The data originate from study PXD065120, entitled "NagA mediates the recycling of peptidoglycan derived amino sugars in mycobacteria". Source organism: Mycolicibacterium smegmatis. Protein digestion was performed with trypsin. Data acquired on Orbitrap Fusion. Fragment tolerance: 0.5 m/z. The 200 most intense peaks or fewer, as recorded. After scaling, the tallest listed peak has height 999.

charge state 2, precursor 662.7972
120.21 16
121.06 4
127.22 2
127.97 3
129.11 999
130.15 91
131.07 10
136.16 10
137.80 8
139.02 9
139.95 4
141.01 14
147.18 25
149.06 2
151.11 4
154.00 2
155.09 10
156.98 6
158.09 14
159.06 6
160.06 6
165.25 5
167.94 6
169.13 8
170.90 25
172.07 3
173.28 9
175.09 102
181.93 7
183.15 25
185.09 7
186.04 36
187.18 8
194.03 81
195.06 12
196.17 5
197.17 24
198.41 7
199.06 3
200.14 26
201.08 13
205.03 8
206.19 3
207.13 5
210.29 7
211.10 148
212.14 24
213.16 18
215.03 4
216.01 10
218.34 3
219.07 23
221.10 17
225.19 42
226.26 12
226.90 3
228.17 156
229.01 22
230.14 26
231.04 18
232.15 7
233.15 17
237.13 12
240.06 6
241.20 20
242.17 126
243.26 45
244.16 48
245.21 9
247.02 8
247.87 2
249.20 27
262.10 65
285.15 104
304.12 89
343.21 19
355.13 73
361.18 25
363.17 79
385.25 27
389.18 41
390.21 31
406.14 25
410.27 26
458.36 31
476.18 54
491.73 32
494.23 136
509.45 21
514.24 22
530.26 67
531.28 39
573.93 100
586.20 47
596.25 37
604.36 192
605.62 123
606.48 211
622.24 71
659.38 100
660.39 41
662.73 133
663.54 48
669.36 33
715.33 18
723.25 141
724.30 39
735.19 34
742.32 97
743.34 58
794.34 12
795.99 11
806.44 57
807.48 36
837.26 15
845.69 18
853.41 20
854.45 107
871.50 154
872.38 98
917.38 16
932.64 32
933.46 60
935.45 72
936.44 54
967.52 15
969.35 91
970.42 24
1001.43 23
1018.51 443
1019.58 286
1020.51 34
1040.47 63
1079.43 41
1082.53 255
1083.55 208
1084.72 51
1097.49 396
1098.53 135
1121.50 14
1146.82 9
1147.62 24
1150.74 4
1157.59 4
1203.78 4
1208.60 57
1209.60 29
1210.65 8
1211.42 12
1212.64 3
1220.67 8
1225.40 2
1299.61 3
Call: VQGADMTQMTDK
Confidence: very high, 99%
Monoisotopic mass: 1323.5799 Da
Matched intensity: 39%
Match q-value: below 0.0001
Source protein: Broad-specificity linear acyl-CoA dehydrogenase FadE5 (fadE5, Q3L887)
Position in protein: 327-338
Protein's organism: Mycolicibacterium smegmatis
Residues the ladder does not order: V1-Q2
Peak labels: 147.18 -> y1 | 262.10 -> y2 | 363.17 -> y3 | 494.23 -> y4 | 622.24 -> y5 | 723.25 -> y6 | 854.45 -> y7 | 969.35 -> y8 | 1040.47 -> y9 | 1097.49 -> y10 | 228.17 -> b2 | 285.15 -> b3 | 129.11 -> y1-H2O | 244.16 -> y2-H2O | 1079.43 -> y10-H2O | 1208.60 -> y11-NH3 | 211.10 -> b2-NH3 | 200.14 -> a2 | 604.36 -> y5-H2O or y11-H2O++ | 724.30 -> y6 13C | 970.42 -> y8 13C | 1098.53 -> y10 13C | 1209.60 -> y11-NH3 13C